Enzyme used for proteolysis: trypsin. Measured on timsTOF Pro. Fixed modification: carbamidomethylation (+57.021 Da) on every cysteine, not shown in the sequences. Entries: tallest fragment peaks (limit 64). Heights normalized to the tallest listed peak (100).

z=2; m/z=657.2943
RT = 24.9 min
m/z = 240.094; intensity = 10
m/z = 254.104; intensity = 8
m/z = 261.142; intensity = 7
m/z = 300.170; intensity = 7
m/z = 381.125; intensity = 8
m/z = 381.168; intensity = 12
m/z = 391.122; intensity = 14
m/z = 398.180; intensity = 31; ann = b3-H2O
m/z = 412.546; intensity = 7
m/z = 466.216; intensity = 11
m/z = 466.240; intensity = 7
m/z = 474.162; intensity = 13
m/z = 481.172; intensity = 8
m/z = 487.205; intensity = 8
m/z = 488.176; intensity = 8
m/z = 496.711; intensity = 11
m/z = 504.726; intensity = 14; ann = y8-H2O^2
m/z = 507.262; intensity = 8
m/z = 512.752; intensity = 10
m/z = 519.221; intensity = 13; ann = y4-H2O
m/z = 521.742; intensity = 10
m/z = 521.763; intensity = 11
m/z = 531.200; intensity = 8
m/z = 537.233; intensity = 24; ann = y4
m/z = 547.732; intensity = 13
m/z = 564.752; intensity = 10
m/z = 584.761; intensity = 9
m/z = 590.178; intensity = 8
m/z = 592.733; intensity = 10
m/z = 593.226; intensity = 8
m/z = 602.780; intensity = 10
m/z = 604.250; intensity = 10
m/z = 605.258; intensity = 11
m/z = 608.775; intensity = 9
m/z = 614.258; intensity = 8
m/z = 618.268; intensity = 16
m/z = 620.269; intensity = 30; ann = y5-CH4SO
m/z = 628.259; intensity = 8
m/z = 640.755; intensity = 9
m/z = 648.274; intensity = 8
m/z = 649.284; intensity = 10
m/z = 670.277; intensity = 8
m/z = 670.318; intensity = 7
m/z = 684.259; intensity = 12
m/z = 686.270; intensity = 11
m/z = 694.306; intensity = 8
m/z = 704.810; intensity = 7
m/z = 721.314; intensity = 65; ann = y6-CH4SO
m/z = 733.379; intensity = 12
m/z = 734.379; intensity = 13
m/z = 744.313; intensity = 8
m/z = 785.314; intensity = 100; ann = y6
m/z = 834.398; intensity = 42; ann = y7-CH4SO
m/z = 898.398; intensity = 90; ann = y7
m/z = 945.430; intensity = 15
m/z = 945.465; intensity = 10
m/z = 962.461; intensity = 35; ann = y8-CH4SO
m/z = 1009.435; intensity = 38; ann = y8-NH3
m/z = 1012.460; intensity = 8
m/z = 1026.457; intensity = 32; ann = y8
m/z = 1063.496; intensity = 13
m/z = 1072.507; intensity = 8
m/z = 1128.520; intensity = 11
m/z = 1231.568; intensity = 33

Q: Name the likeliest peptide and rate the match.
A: WTQLTM[Oxidation]TCEK (very strong, 99%)

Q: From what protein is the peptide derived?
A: Regulator of complement activation group 2 protein 1 (TRC1, A0A650FJB3, Oncorhynchus mykiss), residues 74 to 83; the same sequence is also encoded elsewhere (other genes: 3).

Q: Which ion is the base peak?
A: m/z 785.314, ion y6, the last 6 residues (TMTCEK), charge 1+.

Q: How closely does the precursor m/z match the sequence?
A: The theoretical m/z is 657.2969, which gives an error of -3.9 ppm.